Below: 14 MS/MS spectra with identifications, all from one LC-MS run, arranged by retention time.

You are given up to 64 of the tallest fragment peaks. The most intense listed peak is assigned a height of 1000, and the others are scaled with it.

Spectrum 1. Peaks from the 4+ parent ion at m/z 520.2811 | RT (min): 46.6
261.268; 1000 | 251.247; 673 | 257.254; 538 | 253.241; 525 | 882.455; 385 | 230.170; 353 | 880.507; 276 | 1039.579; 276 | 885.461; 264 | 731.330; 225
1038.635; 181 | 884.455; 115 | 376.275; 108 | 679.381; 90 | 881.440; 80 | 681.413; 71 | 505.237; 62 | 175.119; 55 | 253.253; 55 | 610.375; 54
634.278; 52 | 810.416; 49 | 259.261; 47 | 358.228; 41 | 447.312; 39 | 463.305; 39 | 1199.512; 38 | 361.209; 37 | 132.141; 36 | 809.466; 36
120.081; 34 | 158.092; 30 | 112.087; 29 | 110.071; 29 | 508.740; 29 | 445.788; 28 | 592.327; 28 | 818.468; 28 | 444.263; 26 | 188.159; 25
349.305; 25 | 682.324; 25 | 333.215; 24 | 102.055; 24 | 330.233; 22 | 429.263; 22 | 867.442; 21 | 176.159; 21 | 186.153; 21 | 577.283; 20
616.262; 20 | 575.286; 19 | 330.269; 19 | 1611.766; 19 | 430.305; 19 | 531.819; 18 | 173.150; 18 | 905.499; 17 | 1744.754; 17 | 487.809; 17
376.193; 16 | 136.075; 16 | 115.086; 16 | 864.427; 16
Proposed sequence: (+229.16)-K(+229.16)FQAEERPEENSR
Confidence: good
Elemental formula: C83[13C]8H146N24[15N]2O29; Order not shown by the fragments: K1-E5, E6-R7, N11-S12
What each peak is:
102.055  imm E
112.087  imm R-NH3
120.081  imm F
158.092  y1-NH3
175.119  y1
230.170  intact tag
376.193  y3
505.237  y4
508.740  y8++
531.819  b5++
616.262  y5-H2O
634.278  y5
731.330  y6

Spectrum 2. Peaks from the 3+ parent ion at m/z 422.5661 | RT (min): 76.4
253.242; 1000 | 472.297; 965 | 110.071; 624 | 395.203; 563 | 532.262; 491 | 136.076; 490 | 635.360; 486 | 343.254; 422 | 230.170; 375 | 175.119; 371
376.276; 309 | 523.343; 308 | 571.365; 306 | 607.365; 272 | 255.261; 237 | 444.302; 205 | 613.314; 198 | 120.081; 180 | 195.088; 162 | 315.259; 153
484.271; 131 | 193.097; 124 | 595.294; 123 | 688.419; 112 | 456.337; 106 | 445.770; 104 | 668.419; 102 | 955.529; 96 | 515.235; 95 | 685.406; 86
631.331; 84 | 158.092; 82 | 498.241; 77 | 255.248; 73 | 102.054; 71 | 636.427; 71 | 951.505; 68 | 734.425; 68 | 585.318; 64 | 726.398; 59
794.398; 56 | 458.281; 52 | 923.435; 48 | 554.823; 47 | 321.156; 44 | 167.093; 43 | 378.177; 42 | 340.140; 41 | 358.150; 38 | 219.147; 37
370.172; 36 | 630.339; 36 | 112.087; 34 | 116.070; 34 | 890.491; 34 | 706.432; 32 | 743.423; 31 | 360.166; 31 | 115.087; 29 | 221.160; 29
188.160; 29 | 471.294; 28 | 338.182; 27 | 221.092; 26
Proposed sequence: (+229.16)-LEYVHGYR
Confidence: firm
Elemental formula: C56[13C]4H89N14[15N]O15; Order not shown by the fragments: none
What each peak is:
102.054  imm E
110.071  imm H
112.087  imm R-NH3
136.076  imm Y
158.092  y1-NH3
167.093  internal HG-CO
175.119  y1
193.097  internal GY-CO
195.088  internal HG
221.092  internal GY
230.170  intact tag
315.259  a1
321.156  y2-NH3
338.182  y2
343.254  b1
358.150  internal HGY
378.177  y3-NH3
395.203  y3
444.302  a2
472.297  b2
515.235  y4-NH3
532.262  y4
607.365  a3
631.331  y5
635.360  b3
706.432  a4
734.425  b4
794.398  y6
923.435  y7

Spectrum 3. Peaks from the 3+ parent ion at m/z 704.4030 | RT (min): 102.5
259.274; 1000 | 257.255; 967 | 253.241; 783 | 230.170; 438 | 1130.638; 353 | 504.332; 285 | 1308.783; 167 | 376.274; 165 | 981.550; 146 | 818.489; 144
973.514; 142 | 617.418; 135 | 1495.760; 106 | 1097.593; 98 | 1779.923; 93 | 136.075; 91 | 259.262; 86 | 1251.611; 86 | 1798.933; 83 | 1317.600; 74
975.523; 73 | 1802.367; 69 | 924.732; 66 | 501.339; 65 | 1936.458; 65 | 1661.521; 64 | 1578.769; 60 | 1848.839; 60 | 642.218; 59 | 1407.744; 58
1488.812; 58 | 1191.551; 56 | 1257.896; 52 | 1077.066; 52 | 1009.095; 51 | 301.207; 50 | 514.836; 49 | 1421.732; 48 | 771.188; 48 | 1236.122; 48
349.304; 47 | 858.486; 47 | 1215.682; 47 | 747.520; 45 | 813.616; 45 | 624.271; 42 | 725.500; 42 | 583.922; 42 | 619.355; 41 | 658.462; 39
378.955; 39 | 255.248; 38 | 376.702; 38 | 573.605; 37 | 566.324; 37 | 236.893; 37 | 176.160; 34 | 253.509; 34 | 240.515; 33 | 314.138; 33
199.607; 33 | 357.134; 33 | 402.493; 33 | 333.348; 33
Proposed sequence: (+229.16)-AK(+229.16)IEDDYNSLQK(+229.16)
Confidence: firm
Elemental formula: C85[13C]12H158N19[15N]3O29; Order not shown by the fragments: I3-D6
What each peak is:
136.075  imm Y
230.170  intact tag
301.207  b1
376.274  y1
504.332  y2
617.418  y3
658.462  b2
818.489  y5
981.550  y6
1130.638  b6
1407.744  b8

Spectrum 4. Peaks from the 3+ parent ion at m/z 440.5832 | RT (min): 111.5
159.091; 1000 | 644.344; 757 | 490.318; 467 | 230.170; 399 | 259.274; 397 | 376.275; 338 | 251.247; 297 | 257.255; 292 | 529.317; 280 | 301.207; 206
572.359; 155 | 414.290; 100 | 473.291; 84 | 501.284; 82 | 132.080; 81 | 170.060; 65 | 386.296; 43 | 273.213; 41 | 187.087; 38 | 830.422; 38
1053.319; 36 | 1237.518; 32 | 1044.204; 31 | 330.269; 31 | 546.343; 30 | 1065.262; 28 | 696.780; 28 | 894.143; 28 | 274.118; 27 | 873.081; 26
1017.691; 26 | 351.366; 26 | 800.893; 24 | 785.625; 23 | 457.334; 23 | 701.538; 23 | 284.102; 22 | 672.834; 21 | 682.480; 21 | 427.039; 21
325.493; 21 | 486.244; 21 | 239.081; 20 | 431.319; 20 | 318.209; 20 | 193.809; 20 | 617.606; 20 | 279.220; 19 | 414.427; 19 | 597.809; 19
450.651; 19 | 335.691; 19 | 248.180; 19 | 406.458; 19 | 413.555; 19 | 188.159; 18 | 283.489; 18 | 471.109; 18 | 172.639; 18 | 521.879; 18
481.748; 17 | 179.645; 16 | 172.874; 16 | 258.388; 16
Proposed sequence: (+229.16)-ALDDWNK(+229.16)
Confidence: firm
Elemental formula: C54[13C]8H96N12[15N]2O17; Order not shown by the fragments: none
What each peak is:
159.091  imm W
230.170  intact tag
273.213  a1
301.207  b1
376.275  y1
386.296  a2
414.290  b2
473.291  y2-NH3
490.318  y2
529.317  b3
644.344  b4
830.422  b5

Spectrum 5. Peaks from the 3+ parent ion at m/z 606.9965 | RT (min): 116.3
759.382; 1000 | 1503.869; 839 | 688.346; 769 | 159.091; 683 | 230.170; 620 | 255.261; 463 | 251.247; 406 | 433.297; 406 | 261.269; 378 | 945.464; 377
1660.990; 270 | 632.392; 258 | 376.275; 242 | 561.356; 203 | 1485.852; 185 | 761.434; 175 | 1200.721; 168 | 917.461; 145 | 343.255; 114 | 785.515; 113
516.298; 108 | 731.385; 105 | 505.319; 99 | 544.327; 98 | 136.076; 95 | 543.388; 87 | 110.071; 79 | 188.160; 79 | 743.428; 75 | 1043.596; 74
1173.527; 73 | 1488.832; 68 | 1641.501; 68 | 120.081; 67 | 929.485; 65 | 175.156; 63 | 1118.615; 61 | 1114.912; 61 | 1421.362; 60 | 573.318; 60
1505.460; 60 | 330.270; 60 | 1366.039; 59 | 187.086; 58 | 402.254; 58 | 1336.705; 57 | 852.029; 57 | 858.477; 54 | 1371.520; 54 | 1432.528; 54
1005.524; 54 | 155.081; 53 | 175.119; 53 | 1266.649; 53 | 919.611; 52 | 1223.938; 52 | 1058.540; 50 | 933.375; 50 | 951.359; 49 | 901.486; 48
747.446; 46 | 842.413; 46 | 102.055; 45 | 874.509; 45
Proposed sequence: (+229.16)-ATNGDAWLEAQGK(+229.16)
Confidence: firm
Elemental formula: C74[13C]8H129N19[15N]2O25; Order not shown by the fragments: A1-T2
What each peak is:
102.055  imm E
159.091  imm W
230.170  intact tag
376.275  y1
402.254  b2
433.297  y2
516.298  b3
544.327  y3-NH3
561.356  y3
573.318  b4
632.392  y4
688.346  b5
731.385  a6
743.428  y5-H2O
759.382  b6
761.434  y5
917.461  a7
945.464  b7
1058.540  b8

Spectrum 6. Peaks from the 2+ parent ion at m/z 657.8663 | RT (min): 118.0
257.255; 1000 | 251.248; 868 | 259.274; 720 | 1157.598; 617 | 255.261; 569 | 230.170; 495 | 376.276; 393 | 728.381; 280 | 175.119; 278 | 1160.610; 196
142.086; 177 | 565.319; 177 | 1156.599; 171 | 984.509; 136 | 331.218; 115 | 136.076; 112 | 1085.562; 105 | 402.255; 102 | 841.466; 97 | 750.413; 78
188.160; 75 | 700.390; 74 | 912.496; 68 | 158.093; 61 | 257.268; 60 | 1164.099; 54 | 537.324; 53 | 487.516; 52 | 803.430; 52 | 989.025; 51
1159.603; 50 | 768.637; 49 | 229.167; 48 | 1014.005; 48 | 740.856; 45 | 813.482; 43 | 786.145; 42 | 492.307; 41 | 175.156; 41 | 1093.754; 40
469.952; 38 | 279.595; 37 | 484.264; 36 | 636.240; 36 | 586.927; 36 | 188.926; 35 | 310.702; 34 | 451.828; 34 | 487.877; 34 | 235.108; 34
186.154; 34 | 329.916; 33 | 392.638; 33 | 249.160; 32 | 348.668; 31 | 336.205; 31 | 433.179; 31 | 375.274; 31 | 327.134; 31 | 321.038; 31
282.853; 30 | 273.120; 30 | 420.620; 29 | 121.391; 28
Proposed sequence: (+229.16)-TAYYIALDR
Confidence: firm
Elemental formula: C58[13C]4H96N13[15N]O17; Order not shown by the fragments: L7-D8
What each peak is:
136.076  imm Y
158.093  y1-NH3
175.119  y1
230.170  intact tag
273.120  y2-NH3
331.218  b1
402.255  b2
537.324  a3
565.319  b3
700.390  a4
728.381  b4
750.413  y6
841.466  b5
912.496  b6
984.509  y8

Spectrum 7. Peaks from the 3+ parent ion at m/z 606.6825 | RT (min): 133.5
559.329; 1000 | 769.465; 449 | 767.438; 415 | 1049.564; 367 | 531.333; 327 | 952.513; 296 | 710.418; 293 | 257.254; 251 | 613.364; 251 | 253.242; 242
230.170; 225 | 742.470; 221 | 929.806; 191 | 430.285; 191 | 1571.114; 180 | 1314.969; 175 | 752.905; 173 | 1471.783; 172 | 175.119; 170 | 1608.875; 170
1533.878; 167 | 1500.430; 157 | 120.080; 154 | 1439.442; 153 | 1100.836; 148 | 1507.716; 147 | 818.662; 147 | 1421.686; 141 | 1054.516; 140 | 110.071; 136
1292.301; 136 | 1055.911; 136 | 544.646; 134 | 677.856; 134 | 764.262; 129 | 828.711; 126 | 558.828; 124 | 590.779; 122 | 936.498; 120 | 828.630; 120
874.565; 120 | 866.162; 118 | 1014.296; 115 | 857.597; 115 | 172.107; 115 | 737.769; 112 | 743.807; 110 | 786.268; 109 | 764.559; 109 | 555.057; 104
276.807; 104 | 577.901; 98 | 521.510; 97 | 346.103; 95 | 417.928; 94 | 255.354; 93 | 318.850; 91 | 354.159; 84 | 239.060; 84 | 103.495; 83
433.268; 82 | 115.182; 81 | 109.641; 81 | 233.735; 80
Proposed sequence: (+229.16)-ISEPLPGQGPPELVR
Confidence: firm
Elemental formula: C79[13C]4H137N20[15N]O24; Order not shown by the fragments: I1-S2, P4-L5, G7-Q8, P11-V14
What each peak is:
175.119  y1
230.170  intact tag
430.285  b2
531.333  a3
559.329  b3
613.364  y5
710.418  y6
767.438  y7
769.465  b5
952.513  y9
1049.564  y10

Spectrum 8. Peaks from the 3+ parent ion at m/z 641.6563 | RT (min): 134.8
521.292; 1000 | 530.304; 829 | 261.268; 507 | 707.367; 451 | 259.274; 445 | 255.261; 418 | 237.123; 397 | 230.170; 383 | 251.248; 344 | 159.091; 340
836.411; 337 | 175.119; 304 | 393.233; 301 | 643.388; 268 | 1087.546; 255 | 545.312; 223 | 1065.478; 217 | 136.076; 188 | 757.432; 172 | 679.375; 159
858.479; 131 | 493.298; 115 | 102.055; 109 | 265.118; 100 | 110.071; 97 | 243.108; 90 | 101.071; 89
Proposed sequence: (+229.16)-YQWEGGDTNIGNALR
Confidence: firm
Elemental formula: C81[13C]4H128N23[15N]O27; Order not shown by the fragments: G5-D7, G11-L14
What each peak is:
101.071  imm Q
102.055  imm E
136.076  imm Y
159.091  imm W
175.119  y1
230.170  intact tag
243.108  internal GNA
393.233  b1
493.298  a2
521.292  b2
530.304  y5
643.388  y6
679.375  a3
707.367  b3
757.432  y7
836.411  b4
858.479  y8
1065.478  b7
1087.546  y11

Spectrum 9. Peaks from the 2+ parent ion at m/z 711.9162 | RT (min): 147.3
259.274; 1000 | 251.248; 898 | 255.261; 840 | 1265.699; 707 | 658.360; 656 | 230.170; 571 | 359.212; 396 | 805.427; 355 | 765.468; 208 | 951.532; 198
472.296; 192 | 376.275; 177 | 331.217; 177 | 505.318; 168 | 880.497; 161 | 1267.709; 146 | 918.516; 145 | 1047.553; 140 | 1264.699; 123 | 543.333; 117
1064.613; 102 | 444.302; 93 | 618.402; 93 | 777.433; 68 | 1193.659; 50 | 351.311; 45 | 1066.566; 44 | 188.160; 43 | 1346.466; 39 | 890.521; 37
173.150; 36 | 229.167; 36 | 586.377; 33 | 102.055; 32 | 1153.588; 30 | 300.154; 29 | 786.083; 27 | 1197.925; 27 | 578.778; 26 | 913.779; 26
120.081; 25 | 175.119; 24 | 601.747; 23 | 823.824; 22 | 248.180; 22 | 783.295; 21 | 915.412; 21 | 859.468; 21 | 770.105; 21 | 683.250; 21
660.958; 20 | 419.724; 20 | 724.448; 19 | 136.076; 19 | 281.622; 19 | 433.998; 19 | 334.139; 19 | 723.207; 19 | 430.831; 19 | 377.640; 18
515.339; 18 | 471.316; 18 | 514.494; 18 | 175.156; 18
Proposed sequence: (+229.16)-EIADFIEK(+229.16)
Confidence: firm
Elemental formula: C60[13C]8H109N11[15N]2O19; Order not shown by the fragments: none
What each peak is:
102.055  imm E
120.081  imm F
230.170  intact tag
300.154  internal IAD
331.217  a1
334.139  internal ADF
359.212  b1
376.275  y1
444.302  a2
472.296  b2
505.318  y2
515.339  a3
543.333  b3
618.402  y3
658.360  b4
765.468  y4
777.433  a5
805.427  b5
880.497  y5
890.521  a6
918.516  b6
951.532  y6
1047.553  b7
1064.613  y7

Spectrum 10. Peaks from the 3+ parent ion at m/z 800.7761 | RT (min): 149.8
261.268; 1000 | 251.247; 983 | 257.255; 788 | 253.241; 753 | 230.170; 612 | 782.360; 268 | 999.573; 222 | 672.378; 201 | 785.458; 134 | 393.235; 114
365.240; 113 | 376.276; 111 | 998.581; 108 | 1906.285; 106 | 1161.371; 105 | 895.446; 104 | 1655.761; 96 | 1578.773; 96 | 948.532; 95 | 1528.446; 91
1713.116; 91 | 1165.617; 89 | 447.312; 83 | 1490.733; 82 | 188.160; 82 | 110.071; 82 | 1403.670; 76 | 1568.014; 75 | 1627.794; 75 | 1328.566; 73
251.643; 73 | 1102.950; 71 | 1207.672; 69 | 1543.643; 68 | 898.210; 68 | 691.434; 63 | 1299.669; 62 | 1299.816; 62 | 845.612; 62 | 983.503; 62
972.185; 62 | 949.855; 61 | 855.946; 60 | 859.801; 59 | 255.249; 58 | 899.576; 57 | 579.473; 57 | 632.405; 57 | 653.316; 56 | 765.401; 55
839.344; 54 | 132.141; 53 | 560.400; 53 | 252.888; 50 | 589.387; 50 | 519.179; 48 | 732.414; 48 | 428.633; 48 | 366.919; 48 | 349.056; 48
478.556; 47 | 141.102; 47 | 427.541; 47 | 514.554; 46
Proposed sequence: (+229.16)-YMEEIAK(+229.16)EQEMLAK(+229.16)
Confidence: good
Elemental formula: C98[13C]12H181N20[15N]3O31S2; Order not shown by the fragments: M2-E3, A6-E8, Q9-E10
What each peak is:
230.170  intact tag
365.240  a1
376.276  y1
393.235  b1
447.312  y2
560.400  y3
653.316  b3
691.434  y4
782.360  b4
895.446  b5
948.532  y6

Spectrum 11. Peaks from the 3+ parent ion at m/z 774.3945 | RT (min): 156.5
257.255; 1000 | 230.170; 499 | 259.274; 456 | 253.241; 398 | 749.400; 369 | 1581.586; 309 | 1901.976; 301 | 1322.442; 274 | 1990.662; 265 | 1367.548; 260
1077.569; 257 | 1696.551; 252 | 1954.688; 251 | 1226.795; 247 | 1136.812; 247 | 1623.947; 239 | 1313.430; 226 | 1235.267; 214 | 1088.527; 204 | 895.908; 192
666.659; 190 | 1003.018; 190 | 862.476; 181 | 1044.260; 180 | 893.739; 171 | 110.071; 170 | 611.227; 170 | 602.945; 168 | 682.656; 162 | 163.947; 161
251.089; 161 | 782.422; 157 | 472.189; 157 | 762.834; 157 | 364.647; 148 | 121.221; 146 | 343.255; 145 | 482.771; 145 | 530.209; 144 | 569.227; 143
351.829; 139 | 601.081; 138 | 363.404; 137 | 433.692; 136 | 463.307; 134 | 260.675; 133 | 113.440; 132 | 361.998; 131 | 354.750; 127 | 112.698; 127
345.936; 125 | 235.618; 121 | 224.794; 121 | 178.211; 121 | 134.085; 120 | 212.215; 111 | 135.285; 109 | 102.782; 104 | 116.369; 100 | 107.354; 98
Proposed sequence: (+229.16)-INEYIAGSYDSPGDFSK(+229.16)
Confidence: good
Elemental formula: C99[13C]8H159N21[15N]2O34; Order not shown by the fragments: N2-Y4, A6-S8, Y9-P12, G13-F15, S16-K17
What each peak is:
230.170  intact tag
343.255  b1
463.307  y2
749.400  b4
782.422  y5
862.476  b5
1077.569  b8

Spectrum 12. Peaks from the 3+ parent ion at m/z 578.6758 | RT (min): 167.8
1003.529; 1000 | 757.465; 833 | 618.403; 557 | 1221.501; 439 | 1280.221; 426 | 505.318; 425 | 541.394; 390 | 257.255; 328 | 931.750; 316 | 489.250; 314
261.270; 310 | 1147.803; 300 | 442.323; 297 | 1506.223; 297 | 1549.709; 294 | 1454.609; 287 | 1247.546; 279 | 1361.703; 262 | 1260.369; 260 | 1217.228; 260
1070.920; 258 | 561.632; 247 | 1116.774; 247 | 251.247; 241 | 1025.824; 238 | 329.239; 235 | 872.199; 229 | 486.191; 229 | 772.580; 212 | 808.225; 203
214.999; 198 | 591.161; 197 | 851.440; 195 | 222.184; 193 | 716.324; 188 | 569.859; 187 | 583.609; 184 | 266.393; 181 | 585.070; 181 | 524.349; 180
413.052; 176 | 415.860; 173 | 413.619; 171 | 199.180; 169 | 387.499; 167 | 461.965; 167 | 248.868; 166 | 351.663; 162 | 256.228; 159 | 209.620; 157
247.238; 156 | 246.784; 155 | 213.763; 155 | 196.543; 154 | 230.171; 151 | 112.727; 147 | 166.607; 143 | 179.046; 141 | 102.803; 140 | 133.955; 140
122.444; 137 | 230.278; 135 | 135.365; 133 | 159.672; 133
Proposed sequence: (+229.16)-VIVTDMDIIEK(+229.16)
Confidence: firm
Elemental formula: C72[13C]8H138N14[15N]2O23S; Order not shown by the fragments: T4-D5, M6-D7, E10-K11
What each peak is:
230.171  intact tag
329.239  b1
442.323  b2
505.318  y2
541.394  b3
618.403  y3
757.465  b5
1003.529  b7

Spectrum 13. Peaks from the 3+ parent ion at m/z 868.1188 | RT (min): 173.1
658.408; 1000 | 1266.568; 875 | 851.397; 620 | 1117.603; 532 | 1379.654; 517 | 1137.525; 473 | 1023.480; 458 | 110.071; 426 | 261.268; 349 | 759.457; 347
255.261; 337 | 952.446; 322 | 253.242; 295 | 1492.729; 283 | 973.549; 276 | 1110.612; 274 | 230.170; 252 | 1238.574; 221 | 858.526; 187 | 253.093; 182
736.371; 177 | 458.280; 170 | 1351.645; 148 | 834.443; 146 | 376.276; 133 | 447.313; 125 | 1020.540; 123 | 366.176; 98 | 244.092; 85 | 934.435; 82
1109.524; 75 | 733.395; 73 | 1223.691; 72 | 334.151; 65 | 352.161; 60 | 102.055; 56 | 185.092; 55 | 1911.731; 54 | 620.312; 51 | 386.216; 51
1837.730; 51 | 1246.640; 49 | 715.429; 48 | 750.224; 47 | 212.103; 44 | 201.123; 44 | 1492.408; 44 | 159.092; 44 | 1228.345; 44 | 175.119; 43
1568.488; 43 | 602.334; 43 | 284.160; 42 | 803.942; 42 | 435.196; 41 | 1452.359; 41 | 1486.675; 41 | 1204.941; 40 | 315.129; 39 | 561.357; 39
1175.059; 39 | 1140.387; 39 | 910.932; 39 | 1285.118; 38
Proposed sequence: (+229.16)-LDYDDTANELLHDVTPNAK(+229.16)
Confidence: firm
Elemental formula: C108[13C]8H182N26[15N]2O39; Order not shown by the fragments: L1-D2, Y3-D4
What each peak is:
102.055  imm E
110.071  imm H
201.123  internal VT
212.103  internal PN
230.170  intact tag
244.092  internal NE
253.093  internal HD
315.129  internal ANE
352.161  internal HDV
366.176  internal LHD
376.276  y1
447.313  y2
458.280  b2
561.357  y3
658.408  y4
736.371  b4
759.457  y5
851.397  b5
858.526  y6
934.435  b6-H2O
952.446  b6
973.549  y7
1023.480  b7
1109.524  a8
1110.612  y8
1137.525  b8
1223.691  y9
1238.574  a9
1266.568  b9
1379.654  b10
1492.729  b11

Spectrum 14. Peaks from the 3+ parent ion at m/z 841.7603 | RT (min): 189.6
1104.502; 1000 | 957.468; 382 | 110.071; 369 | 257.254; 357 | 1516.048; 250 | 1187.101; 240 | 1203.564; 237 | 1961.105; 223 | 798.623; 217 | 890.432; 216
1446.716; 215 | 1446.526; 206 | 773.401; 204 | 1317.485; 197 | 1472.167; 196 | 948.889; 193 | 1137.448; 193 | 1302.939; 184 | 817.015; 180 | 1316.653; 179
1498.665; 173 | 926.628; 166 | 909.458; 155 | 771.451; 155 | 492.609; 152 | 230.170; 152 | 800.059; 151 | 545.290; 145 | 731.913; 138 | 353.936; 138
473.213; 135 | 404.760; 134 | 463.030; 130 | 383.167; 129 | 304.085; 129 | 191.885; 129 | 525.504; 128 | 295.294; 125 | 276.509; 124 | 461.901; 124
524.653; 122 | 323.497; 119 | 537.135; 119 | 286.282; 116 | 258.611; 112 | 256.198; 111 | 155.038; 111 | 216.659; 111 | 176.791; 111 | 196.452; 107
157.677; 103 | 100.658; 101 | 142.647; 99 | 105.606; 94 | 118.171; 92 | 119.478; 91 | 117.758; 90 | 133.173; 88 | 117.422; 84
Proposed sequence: (+229.16)-WEEVESDVLHLSDDTYK(+229.16)
Confidence: good
Elemental formula: C107[13C]8H173N23[15N]2O38; Order not shown by the fragments: W1-E2, E3-V4, E5-D7, H10-L11, S12-K17
What each peak is:
110.071  imm H
230.170  intact tag
545.290  b2
773.401  b4
957.468  y6
1104.502  b7
1203.564  b8
1316.653  b9

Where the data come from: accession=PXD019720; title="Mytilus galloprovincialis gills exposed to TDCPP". Sample from Mytilus galloprovincialis. Recorded for this sample: run type: fraction series; material: gills; mixed conditions: control, solvent control (acetone) and TDCPP 10 µg/L at 7 and 28 days; extract: high pH reversed-phase peptide fraction; fraction: fraction 4. The protease here was trypsin. MS instrument: LTQ Orbitrap Elite.